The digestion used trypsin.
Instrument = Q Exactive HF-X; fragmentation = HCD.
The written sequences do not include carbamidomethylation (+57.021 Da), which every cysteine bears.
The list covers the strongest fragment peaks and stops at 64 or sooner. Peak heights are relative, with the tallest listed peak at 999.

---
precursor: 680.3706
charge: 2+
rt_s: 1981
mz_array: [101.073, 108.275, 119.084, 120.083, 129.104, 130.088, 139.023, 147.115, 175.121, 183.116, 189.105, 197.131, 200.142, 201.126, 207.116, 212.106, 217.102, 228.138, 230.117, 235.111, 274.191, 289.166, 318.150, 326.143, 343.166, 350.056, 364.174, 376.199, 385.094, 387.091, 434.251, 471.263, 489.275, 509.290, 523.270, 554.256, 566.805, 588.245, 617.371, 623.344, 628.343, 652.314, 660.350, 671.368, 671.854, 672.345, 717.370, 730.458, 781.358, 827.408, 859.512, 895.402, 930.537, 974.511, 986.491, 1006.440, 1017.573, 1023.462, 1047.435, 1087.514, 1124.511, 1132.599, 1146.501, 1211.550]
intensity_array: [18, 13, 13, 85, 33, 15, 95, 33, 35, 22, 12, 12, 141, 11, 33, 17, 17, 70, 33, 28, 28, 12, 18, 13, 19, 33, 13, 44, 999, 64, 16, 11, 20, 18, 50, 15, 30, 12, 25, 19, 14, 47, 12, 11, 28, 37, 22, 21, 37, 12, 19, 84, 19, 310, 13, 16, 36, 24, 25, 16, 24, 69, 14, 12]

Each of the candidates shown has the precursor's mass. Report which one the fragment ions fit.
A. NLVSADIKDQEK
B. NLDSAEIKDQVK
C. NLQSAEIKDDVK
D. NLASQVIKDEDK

The answer is B. Matched ions (b and y): 5 for A, 13 for B, 5 for C and 6 for D.

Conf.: 0.99
Assigned peaks:
| m/z | ion |
|---|---|
| 200.14 | a2 |
| 228.14 | b2 |
| 1132.60 | y10 |
| 1017.57 | y9 |
| 147.12 | y1 |
| 129.10 | y1-H2O |
| 566.81 | y10(2+) |
| 671.85 | p-NH3(2+) |
| 617.37 | y5 |
| 730.46 | y6 |
| 489.28 | y4 |
| 930.54 | y8 |
| 623.34 | y11(2+) |
| 343.17 | b3 |
| 509.29 | y9(2+) |
| 101.07 | Q immonium |
| 130.09 | y1-NH3 |
| 326.14 | b3-NH3 |
| 986.49 | b9 |
| 671.37 | p-H2O(2+) |
| 471.26 | y4-H2O |
Probably co-isolated: FSTQNEEFSNR, charge 2, m/z 679.81; its peaks: y1 175.12, b2 235.11, y2 289.17, y3 376.20, y4 523.27, y5 652.31, y6 781.36, y7 895.40, y8 1023.46, y9 1124.51, y10 1211.55